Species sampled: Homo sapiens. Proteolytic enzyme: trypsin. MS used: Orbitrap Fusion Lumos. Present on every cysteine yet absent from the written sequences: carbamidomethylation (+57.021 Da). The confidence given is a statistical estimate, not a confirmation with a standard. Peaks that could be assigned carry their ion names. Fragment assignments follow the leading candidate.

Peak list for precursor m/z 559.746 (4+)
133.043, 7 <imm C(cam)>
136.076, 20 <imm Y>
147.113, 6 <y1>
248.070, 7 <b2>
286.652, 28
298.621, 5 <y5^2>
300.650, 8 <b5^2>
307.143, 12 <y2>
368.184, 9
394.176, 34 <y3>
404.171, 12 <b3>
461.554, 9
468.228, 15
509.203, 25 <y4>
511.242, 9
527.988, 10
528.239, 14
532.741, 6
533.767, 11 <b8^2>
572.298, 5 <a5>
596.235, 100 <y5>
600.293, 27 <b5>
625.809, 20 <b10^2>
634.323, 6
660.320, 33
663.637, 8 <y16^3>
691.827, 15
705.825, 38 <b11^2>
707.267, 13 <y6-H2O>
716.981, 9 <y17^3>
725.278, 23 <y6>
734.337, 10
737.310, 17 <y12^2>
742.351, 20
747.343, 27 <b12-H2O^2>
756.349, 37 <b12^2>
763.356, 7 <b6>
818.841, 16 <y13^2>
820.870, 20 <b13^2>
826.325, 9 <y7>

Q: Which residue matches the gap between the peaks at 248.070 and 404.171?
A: Taking the difference yields 156.101, in agreement with arginine (R), residue mass 156.101.

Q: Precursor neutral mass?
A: 2234.955 Da, found by subtracting 1.00728 from the m/z and multiplying the difference by 4.

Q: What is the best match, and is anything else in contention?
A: SCRPVYFRPSCTESDSCK
Probability: 99%

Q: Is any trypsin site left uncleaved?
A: There are none.

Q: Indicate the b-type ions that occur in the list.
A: b2, b3, b5, b6, b8, b10, b11, b12 and b13.

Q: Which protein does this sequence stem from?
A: Keratin-associated protein 16-1 (KRTAP16-1, A8MUX0), residues 443 to 460.

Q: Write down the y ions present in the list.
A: y1, y2, y3, y4, y5, y6, y7, y12, y13, y16 and y17.